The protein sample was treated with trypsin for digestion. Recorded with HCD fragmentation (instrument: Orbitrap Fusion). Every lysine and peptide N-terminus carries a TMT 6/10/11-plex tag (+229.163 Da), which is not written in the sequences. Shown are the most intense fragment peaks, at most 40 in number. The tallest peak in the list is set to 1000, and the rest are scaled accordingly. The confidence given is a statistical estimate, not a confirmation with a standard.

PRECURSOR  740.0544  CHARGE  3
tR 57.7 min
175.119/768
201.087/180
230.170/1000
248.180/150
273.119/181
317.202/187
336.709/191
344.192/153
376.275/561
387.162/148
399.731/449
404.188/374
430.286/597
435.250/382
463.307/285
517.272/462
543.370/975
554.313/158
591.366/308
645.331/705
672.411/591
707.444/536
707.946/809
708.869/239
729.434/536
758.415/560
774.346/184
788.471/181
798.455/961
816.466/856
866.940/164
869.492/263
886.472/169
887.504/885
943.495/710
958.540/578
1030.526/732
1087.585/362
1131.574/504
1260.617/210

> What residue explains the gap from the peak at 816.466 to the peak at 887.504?
Here the gap is 71.038, a match for alanine (A) with its residue mass of 71.037.

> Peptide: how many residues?
Peptide length = 19 residues.

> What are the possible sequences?
SIIEGSAAETSGQIQINDR
Probability correct: 0.99

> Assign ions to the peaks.
175.119 -> y1; 201.087 -> int. AE; 230.170 -> tag ion; 273.119 -> y2-NH3; 317.202 -> b1; 387.162 -> y3-NH3; 404.188 -> y3; 430.286 -> b2; 517.272 -> y4; 543.370 -> b3; 645.331 -> y5; 672.411 -> b4; 729.434 -> b5; 758.415 -> y6; 788.471 -> a6; 798.455 -> b6-H2O; 816.466 -> b6; 869.492 -> b7-H2O; 886.472 -> y7; 887.504 -> b7; 943.495 -> y8; 958.540 -> b8; 1030.526 -> y9; 1087.585 -> b9; 1131.574 -> y10; 1260.617 -> y11

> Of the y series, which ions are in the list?
y1, y3, y4, y5, y6, y7, y8, y9, y10 and y11.

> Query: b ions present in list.
b1, b2, b3, b4, b5, b6, b7, b8 and b9.

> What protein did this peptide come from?
Uncharacterized protein, isoform C (Dmel\CG15803, A0A0B4LIC4), residues 341 to 359; it is shared, with other genes numbering 1.

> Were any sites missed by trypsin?
Zero missed sites.